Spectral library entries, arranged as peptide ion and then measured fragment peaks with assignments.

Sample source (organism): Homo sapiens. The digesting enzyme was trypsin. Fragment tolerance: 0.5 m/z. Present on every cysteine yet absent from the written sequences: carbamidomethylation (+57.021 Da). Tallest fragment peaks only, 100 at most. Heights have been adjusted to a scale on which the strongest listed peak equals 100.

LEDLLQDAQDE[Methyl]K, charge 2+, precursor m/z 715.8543
(214.18,2),(214.81,5),(226.70,4),(227.39,3),
(228.98,2),(243.14,13) "b2",(245.34,3),(254.38,11),
(259.31,8),(272.28,17) "y2-H2O",(280.15,4),(290.23,28) "y2",
(311.25,9),(347.38,6),(358.32,36) "b3",(377.38,7),
(387.22,5) "y3-H2O",(391.27,6),(404.27,8),(405.51,21),
(409.41,5),(443.21,22),(453.24,7) "b4-H2O",(468.15,6),
(471.32,50) "b4",(474.91,6),(487.73,8),(518.23,8),
(533.36,54) "y4",(536.22,8),(582.25,17),(584.51,43) "b5",
(585.74,35),(589.71,14),(594.69,15),(599.69,10),
(604.48,22) "y5",(611.47,16),(642.47,7),(661.63,15),
(683.61,7),(684.88,9),(689.08,7),(697.68,71),
(699.03,25),(706.60,9),(748.59,12),(756.71,4),
(757.73,13),(771.43,6),(787.84,8),(791.20,9),
(827.59,16) "b7",(828.52,11) "b7 iso1",(829.45,17) "y7-H2O",(830.54,44),
(840.17,10),(847.48,98) "y7",(872.68,21),(880.66,33),
(926.79,13),(930.44,12),(943.72,11),(948.82,13),
(960.49,100) "y8",(961.81,32),(997.65,12),(1006.07,7),
(1008.33,21),(1026.54,11) "b9",(1044.53,7),(1072.12,8),
(1073.81,10),(1084.90,6),(1121.87,11),(1123.05,16),
(1123.71,5) "b10-H2O",(1141.74,16) "b10",(1142.76,11) "b10 iso1",(1170.58,8) "y10-H2O",
(1176.38,7),(1181.36,12),(1188.64,76) "y10",(1254.58,7),
(1263.56,5),(1284.66,38) "b11",(1285.86,17) "b11 iso1",(1302.32,7),
(1327.73,7)
Match probability: 90%